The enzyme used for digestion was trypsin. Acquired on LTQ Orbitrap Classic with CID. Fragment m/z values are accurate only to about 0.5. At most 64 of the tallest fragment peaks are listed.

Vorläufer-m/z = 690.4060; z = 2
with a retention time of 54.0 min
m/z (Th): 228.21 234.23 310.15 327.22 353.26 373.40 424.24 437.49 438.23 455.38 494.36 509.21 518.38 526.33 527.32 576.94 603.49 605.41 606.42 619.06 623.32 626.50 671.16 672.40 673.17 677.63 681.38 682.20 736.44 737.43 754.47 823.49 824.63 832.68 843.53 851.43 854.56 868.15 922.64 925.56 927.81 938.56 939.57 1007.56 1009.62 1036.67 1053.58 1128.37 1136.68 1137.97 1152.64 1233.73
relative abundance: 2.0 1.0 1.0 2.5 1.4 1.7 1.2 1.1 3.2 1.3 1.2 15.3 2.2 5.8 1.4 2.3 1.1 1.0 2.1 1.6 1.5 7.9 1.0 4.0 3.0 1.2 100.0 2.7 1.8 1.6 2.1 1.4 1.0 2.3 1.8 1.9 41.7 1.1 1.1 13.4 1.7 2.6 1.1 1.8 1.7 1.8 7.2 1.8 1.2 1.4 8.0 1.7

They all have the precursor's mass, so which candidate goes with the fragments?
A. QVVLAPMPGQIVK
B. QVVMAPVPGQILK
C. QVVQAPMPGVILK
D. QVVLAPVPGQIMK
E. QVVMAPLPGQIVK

QVVQAPMPGVILK (C). Totals of matched b and y ions: 8 for A, 13 for B, 16 for C, 9 for D and 11 for E.

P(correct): 99%
Matched peaks:
228.21: b2
327.22: b3
438.23: b4-17
509.21: b5-17
526.33: b5
527.32: b5 iso1
576.94: y11^2
606.42: b6-17
681.38: p-18^2
754.47: b7
854.56: y8
925.56: y9
1007.56: b10
1053.58: y10
1152.64: y11